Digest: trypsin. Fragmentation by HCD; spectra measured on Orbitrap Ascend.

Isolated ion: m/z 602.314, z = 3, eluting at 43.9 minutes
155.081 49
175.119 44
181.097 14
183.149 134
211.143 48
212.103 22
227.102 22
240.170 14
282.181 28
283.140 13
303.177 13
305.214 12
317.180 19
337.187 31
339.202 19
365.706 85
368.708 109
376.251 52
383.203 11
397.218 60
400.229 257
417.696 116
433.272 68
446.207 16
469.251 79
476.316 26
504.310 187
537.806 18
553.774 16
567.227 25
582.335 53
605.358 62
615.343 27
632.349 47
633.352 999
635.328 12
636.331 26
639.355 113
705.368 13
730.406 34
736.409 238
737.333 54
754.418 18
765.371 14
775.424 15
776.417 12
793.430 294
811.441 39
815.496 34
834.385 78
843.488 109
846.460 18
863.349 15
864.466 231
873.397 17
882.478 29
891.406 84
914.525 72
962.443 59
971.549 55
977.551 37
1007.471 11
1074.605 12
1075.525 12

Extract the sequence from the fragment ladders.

Taking the precursor at m/z 602.314 with its charge of 3+, we get a neutral mass of 1803.920 Da.

The y ladder begins at 19.018 (water plus a proton) and is read from the C-terminus:
y1 175.119: +156.101 = R
y(n) 303.177: +128.058 = a mass that would fit Q, or A + G
y(n) 400.229: +97.052 = P
y(n) 567.227: +166.998 = S(+79.97)
y(n) 737.333: +170.106 = a mass that would fit A + V, or G + L/I
y(n) 834.385: +97.052 = P
y(n) 891.406: +57.021 = G
y(n) 962.443: +71.037 = A
y(n) 1075.525: +113.082 = L/I
Mass difference, last y ion to MH+: 729.40 = an open gap

Here is the b series, read from the N-terminus and starting from a proton (1.007):
b1 376.251: +375.244 = A with the terminal +304.21
b2 433.272: +57.021 = G
b3 504.310: +71.038 = A
b4 633.352: +129.042 = E
b5 730.406: +97.054 = P
b6 843.488: +113.082 = L/I
b7 914.525: +71.037 = A
b8 971.549: +57.024 = G

Result: [TMTpro]-AGAEPLAGP{170.106}S[Phospho]P{128.058}R, incomplete where a mass is shown. Each L may be isoleucine.

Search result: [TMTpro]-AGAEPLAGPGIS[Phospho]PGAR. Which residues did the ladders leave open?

GI weighs 170.106, for the gap of 170.106.
GA weighs 128.059, for the gap of 128.058.
Its calculated mass is 1803.921 Da, and the precursor gives 1803.920.

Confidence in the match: near certain
What each peak is: 155.081 int GP; 175.119 y1; 183.149 int PL-CO; 211.143 int PL; 212.103 int GPG; 227.102 int EP; 282.181 int PLA; 283.140 int AGPG; 303.177 y3; 305.214 tag ion; 339.202 int PLAG; 368.708 y8-H3PO4 2+; 376.251 b1; 383.203 y4-NH3; 397.218 y9-H3PO4 2+; 400.229 y4; 417.696 y8 2+; 433.272 b2; 446.207 y9 2+; 469.251 y5-H3PO4; 476.316 a3; 504.310 b3; 537.806 y12-H3PO4 2+; 567.227 y5; 582.335 y6-H3PO4; 605.358 a4; 615.343 b4-H2O; 633.352 b4; 639.355 y7-H3PO4; 730.406 b5; 736.409 y8-H3PO4; 737.333 y7; 793.430 y9-H3PO4; 815.496 a6; 834.385 y8; 843.488 b6; 864.466 y10-H3PO4; 873.397 y9-H2O; 891.406 y9; 914.525 b7; 962.443 y10; 971.549 b8; 977.551 y11-H3PO4; 1074.605 y12-H3PO4; 1075.525 y11